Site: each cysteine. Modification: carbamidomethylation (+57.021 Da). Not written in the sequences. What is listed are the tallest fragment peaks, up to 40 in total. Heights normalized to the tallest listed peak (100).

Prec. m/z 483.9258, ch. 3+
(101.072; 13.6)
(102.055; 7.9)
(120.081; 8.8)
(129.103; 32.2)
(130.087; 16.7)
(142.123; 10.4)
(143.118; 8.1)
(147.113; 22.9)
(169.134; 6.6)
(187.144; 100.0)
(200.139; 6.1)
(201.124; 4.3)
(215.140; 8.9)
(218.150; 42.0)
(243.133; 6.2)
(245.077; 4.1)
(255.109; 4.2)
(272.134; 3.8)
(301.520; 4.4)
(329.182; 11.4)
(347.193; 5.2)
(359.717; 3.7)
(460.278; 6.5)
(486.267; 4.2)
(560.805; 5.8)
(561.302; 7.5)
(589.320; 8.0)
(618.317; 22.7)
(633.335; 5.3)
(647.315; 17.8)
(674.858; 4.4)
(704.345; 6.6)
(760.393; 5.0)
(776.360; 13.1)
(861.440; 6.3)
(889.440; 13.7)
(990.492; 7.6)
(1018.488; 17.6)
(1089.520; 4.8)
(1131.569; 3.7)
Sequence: TIDRFLDELEAK
Reliability: 99%
Mods: none | Mass error: +3.1 ppm | Explained intensity: 74% | Bond coverage: 11 of 11
Peak labels: 102.055 = immonium E, 120.081 = immonium F, 129.103 = y1-H2O, 130.087 = y1-NH3, 147.113 = y1, 187.144 = a2, 200.139 = y2-H2O, 201.124 = y2-NH3, 215.140 = b2, 218.150 = y2, 243.133 = internal-EL, 245.077 = internal-DE, 272.134 = internal-DR, 329.182 = y3-H2O, 347.193 = y3, 460.278 = y4, 486.267 = b4, 560.805 = y9 2+, 561.302 = y9 2+ iso1, 589.320 = y5, 618.317 = y10 2+, 633.335 = b5, 674.858 = y11 2+, 704.345 = y6, 861.440 = b7, 990.492 = b8

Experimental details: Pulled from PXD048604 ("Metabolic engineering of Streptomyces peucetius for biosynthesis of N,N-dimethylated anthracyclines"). The analysed material came from Streptomyces peucetius subsp. caesius. The enzyme used for digestion was trypsin. Spectra were acquired by HCD fragmentation; the instrument was Q Exactive HF.